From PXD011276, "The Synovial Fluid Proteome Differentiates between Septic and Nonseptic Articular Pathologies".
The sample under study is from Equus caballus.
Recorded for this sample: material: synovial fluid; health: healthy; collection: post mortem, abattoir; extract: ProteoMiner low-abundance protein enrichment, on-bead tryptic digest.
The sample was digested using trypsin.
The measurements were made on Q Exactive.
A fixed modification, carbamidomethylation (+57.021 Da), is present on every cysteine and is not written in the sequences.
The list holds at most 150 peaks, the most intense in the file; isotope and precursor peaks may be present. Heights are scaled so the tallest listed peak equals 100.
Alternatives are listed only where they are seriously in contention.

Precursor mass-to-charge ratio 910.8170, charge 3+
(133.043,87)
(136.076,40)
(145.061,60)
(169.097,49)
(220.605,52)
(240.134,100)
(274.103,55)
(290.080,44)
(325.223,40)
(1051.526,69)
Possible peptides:
  SGECPAAIVGGINVLLKPNTSVQFMK, 60%
  none of these, 40%
Precursor neutral mass: 2729.429 Da
Fragment assignments:
* 133.043 = imm(C(cam))
* 145.061 = b2
* 240.134 = int. PAA
* 274.103 = b3
* 1051.526 = y9